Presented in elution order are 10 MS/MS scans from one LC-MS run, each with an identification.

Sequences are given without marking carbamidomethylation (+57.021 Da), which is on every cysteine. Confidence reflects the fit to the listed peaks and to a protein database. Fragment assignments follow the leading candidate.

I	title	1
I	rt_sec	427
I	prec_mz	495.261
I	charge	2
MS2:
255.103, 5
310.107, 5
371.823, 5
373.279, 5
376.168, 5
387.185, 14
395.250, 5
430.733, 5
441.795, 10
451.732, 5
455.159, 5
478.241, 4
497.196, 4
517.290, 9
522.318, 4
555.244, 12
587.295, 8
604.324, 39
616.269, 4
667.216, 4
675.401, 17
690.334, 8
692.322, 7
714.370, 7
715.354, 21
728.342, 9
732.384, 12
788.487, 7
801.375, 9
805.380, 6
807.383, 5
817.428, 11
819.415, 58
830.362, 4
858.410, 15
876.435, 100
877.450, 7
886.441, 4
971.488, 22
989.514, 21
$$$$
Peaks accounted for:
| m/z | ion |
|---|---|
| 517.290 | y4 |
| 604.324 | y5 +S |
| 732.384 | y6 +Q |
| 819.415 | y7 +S |
| 876.435 | y8 +G |
| 714.370 | b7 |
| 387.185 | y3-NH3 |
| 587.295 | y5-NH3 |
| 715.354 | y6-NH3 |
| 989.514 | parent |
Shortlist:
1. LGSQSIQEK, 99%
Mods: none; Theoretical neutral mass: 988.5189 Da; Taxon: Periconia digitata; Observed mass: 988.507 Da

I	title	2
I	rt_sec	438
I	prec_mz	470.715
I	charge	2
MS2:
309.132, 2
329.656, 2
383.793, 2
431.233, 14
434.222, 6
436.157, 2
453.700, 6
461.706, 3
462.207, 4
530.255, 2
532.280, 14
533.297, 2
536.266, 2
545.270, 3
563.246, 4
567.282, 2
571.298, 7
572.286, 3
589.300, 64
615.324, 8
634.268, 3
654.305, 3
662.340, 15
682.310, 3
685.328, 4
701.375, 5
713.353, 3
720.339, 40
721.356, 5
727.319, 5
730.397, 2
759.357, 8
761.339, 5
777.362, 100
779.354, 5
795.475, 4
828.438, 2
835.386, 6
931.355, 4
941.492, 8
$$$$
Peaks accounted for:
| m/z | ion |
|---|---|
| 431.233 | y4 |
| 532.280 | y5 +T |
| 589.300 | y6 +G |
| 720.339 | y7 +M |
| 777.362 | y8 +G |
| 759.357 | y8-H2O |
| 461.706 | parent-H2O 2+ |
| 462.207 | parent-NH3 2+ |
Shortlist:
1. YGMGTAANR, 99%
Mods: none; Theoretical neutral mass: 939.4233 Da; Taxon: Periconia digitata; Observed mass: 939.415 Da

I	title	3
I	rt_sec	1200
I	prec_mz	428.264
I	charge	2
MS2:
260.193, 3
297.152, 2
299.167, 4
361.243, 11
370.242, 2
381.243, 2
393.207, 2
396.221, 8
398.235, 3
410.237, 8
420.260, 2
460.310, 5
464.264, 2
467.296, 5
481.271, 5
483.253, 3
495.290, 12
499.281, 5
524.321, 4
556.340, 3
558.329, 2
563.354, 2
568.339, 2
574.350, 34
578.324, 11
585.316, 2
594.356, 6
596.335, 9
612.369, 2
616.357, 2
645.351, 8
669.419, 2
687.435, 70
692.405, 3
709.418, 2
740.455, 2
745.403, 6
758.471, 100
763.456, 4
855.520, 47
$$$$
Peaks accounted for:
| m/z | ion |
|---|---|
| 260.193 | y2 +LK |
| 361.243 | y3 +T |
| 460.310 | y4 +V |
| 574.350 | y5 +N |
| 687.435 | y6 +I |
| 758.471 | y7 +A |
| 396.221 | b4 |
| 495.290 | b5 +V |
| 596.335 | b6 +T |
| 709.418 | b7 +L |
| 556.340 | y5-H2O |
| 669.419 | y6-H2O |
| 740.455 | y7-H2O |
| 578.324 | b6-H2O |
| 467.296 | a5 |
| 568.339 | a6 |
| 855.520 | parent |
| 299.167 | int(AIN) |
| 398.235 | int(AINV) |
Shortlist:
1. PAINVTLK, 99%
Mods: none; Theoretical neutral mass: 854.5226 Da; Taxon: Periconia digitata; Observed mass: 854.513 Da

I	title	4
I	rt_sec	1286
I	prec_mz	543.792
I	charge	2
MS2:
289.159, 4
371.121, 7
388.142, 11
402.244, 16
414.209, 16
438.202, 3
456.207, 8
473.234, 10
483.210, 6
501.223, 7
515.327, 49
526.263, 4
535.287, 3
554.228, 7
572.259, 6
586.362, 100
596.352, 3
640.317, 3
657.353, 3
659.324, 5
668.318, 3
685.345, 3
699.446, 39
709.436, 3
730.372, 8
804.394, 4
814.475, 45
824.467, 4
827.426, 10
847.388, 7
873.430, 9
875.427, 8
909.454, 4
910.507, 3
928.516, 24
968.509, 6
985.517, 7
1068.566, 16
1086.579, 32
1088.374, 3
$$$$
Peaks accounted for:
| m/z | ion |
|---|---|
| 289.159 | y2 +NR |
| 402.244 | y3 +I |
| 515.327 | y4 +L |
| 586.362 | y5 +A |
| 699.446 | y6 +L |
| 814.475 | y7 +D |
| 928.516 | y8 +N |
| 985.517 | y9 +G |
| 388.142 | b4 |
| 501.223 | b5 +L |
| 572.259 | b6 +A |
| 685.345 | b7 +L |
| 910.507 | y8-H2O |
| 968.509 | y9-NH3 |
| 371.121 | b4-NH3 |
| 483.210 | b5-H2O |
| 668.318 | b7-NH3 |
| 473.234 | a5 |
| 657.353 | a7 |
| 535.287 | parent-NH3 2+ |
| 1086.579 | parent |
Shortlist:
1. TGNDLALINR, 99%
Mods: none; Theoretical neutral mass: 1085.5829 Da; Taxon: Periconia digitata; Observed mass: 1085.569 Da

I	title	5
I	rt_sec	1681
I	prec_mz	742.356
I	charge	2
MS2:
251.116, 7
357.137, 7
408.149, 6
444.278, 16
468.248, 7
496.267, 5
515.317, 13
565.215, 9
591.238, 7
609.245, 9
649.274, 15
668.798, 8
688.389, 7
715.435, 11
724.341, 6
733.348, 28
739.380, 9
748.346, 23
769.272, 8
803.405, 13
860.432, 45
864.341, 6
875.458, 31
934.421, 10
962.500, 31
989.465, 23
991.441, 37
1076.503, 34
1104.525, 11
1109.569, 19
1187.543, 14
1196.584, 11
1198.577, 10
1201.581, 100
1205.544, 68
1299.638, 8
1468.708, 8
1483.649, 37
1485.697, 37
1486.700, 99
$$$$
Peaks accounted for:
| m/z | ion |
|---|---|
| 444.278 | y4 |
| 515.317 | y5 +A |
| 715.435 | y7 +IS |
| 875.458 | y8 +C |
| 962.500 | y9 +S |
| 1109.569 | y10 +F |
| 1196.584 | y11 +S |
| 609.245 | b6 |
| 769.272 | b7 +C |
| 357.137 | b4-H2O |
| 591.238 | b6-H2O |
| 864.341 | b8-H2O |
| 733.348 | parent-H2O 2+ |
Shortlist:
1. DATSFSCISAPTVK, 99%
Mods: only the fixed ones; Theoretical neutral mass: 1482.7024 Da; Taxon: Periconia digitata; Observed mass: 1482.697 Da

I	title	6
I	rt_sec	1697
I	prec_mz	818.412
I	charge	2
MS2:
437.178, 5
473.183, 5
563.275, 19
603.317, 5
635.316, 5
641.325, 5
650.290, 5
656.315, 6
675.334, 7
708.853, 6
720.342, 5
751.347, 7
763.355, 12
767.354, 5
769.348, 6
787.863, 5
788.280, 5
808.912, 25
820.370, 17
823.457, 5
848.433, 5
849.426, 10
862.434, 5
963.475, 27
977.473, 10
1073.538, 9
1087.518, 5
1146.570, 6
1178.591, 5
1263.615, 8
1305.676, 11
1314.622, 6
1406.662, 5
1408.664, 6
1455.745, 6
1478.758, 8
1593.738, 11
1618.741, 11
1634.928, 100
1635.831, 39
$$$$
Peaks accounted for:
| m/z | ion |
|---|---|
| 563.275 | y5 |
| 763.355 | y7 +EA |
| 862.434 | y8 +V |
| 963.475 | y9 +T |
| 1263.615 | y12 +SNV |
| 1073.538 | b11 |
| 656.315 | b7-NH3 |
Shortlist:
1. ASITSNVTVEAPGFDK, 90%
Mods: none; Theoretical neutral mass: 1634.8152 Da; Taxon: Periconia digitata; Observed mass: 1634.809 Da

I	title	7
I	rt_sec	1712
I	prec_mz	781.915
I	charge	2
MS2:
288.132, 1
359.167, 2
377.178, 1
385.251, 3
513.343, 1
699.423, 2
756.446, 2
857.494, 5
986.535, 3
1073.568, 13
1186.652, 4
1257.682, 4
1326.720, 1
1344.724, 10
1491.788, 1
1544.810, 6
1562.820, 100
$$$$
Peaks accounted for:
| m/z | ion |
|---|---|
| 385.251 | y3 +PLR |
| 513.343 | y4 +K |
| 699.423 | y5 +W |
| 756.446 | y6 +G |
| 857.494 | y7 +T |
| 986.535 | y8 +E |
| 1073.568 | y9 +S |
| 1186.652 | y10 +L |
| 1257.682 | y11 +A |
| 1344.724 | y12 +S |
| 1491.788 | y13 +F |
| 377.178 | b4 |
| 1326.720 | y12-H2O |
| 288.132 | b3-H2O |
| 359.167 | b4-H2O |
| 1562.820 | parent |
Shortlist:
1. AFSALSETGWKPLR, 99%
Mods: none; Theoretical neutral mass: 1561.8253 Da; Taxon: Periconia digitata; Observed mass: 1561.815 Da

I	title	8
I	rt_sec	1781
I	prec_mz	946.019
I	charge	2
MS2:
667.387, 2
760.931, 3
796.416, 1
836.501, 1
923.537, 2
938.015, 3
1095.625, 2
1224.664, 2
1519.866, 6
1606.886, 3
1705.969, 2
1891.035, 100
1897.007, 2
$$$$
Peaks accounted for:
| m/z | ion |
|---|---|
| 836.501 | y7 |
| 923.537 | y8 +S |
| 1095.625 | y10 +TA |
| 1224.664 | y11 +E |
| 1519.866 | y14 +PVV |
| 1606.886 | y15 +S |
| 1705.969 | y16 +V |
| 796.416 | b8 |
| 1891.035 | parent |
Shortlist:
1. GQVSPVVETASGLHLIQR, 90%
Mods: none; Theoretical neutral mass: 1890.0323 Da; Taxon: Periconia digitata; Observed mass: 1890.023 Da

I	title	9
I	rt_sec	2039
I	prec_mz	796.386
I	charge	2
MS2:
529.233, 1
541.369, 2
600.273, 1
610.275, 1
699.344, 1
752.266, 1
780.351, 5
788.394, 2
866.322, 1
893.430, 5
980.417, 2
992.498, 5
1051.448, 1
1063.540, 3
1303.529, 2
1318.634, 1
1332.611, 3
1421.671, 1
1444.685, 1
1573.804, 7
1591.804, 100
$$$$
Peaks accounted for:
| m/z | ion |
|---|---|
| 780.351 | y6 |
| 893.430 | y7 +I |
| 992.498 | y8 +V |
| 1063.540 | y9 +A |
| 529.233 | b4 |
| 600.273 | b5 +A |
| 699.344 | b6 +V |
Shortlist:
1. INDWAVIQDQFDK, 90%
Mods: none; Theoretical neutral mass: 1590.7678 Da; Taxon: Periconia digitata; Observed mass: 1590.757 Da

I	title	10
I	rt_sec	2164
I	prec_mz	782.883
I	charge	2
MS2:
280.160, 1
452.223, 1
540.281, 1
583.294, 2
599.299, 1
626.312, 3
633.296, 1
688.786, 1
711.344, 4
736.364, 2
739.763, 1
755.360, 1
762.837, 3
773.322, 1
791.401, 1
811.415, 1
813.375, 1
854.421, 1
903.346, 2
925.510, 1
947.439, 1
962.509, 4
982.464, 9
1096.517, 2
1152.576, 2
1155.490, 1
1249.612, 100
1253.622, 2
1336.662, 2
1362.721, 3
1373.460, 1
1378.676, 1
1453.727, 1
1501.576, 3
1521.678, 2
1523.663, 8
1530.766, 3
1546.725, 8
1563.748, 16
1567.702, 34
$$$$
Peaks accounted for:
| m/z | ion |
|---|---|
| 711.344 | y6 |
| 982.464 | y9 +GDV |
| 1152.576 | y11 +GL |
| 1249.612 | y12 +P |
| 1362.721 | y13 +I |
| 755.360 | b8 |
| 854.421 | b9 +V |
| 452.223 | b5-H2O |
Shortlist:
1. SDIPGLGDVCVFTGK, 90%
Mods: only the fixed ones; Theoretical neutral mass: 1563.7603 Da; Taxon: Periconia digitata; Observed mass: 1563.751 Da

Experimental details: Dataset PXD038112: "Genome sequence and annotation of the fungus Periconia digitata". The biological material was derived from Periconia digitata. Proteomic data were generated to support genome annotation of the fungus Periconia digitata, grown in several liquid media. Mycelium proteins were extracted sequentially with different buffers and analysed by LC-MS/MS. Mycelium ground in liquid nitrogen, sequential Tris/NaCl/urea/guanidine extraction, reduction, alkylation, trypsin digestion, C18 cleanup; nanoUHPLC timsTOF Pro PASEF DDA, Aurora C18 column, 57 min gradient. Sample details: strain: Y3 (CNCM I-4278); material: mycelium. The enzyme used for digestion was trypsin. MS used: timsTOF Pro.